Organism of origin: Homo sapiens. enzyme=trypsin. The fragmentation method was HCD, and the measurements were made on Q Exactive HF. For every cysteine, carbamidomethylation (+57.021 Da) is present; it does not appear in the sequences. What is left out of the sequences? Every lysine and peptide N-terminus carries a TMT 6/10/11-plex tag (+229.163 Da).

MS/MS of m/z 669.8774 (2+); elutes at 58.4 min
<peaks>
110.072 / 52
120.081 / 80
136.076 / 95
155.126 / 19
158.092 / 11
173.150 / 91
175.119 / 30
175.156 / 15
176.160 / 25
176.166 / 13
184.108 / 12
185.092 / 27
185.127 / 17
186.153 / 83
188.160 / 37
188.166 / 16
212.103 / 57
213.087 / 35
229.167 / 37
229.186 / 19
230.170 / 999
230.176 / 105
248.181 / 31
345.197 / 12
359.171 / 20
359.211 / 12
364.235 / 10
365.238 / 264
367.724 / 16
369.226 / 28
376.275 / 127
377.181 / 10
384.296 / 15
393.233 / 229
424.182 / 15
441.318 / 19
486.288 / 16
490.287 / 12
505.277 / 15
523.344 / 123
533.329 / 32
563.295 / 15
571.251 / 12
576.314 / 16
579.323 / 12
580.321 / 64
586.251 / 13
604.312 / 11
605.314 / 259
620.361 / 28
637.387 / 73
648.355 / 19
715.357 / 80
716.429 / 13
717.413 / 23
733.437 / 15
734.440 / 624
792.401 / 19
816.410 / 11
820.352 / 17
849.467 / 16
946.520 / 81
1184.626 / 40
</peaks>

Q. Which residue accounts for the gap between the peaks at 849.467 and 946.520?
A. The gap equals 97.053 and corresponds to proline (P), which has a residue mass of 97.053.

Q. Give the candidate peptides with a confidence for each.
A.
- YPDPNFK	0.99

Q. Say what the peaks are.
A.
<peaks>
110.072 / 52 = unknown
120.081 / 80 = immonium F
136.076 / 95 = immonium Y
155.126 / 19 = unknown
158.092 / 11 = unknown
173.150 / 91 = unknown
175.119 / 30 = unknown
175.156 / 15 = unknown
176.160 / 25 = unknown
176.166 / 13 = unknown
184.108 / 12 = int PN-CO
185.092 / 27 = int PD-CO
185.127 / 17 = unknown
186.153 / 83 = unknown
188.160 / 37 = unknown
188.166 / 16 = unknown
212.103 / 57 = int PN
213.087 / 35 = int PD
229.167 / 37 = unknown
229.186 / 19 = unknown
230.170 / 999 = tag ion
230.176 / 105 = unknown
248.181 / 31 = unknown
345.197 / 12 = unknown
359.171 / 20 = int PNF
359.211 / 12 = y4-NH3++
364.235 / 10 = unknown
365.238 / 264 = a1
367.724 / 16 = y4++
369.226 / 28 = unknown
376.275 / 127 = y1
377.181 / 10 = unknown
384.296 / 15 = unknown
393.233 / 229 = b1
424.182 / 15 = int PDPN
441.318 / 19 = unknown
486.288 / 16 = unknown
490.287 / 12 = b2
505.277 / 15 = unknown
523.344 / 123 = y2
533.329 / 32 = unknown
563.295 / 15 = unknown
571.251 / 12 = int PDPNF
576.314 / 16 = unknown
579.323 / 12 = unknown
580.321 / 64 = unknown
586.251 / 13 = unknown
604.312 / 11 = unknown
605.314 / 259 = b3
620.361 / 28 = y3-NH3
637.387 / 73 = y3
648.355 / 19 = unknown
715.357 / 80 = unknown
716.429 / 13 = y4-H2O
717.413 / 23 = y4-NH3
733.437 / 15 = unknown
734.440 / 624 = y4
792.401 / 19 = unknown
816.410 / 11 = b5
820.352 / 17 = unknown
849.467 / 16 = y5
946.520 / 81 = y6
1184.626 / 40 = unknown
</peaks>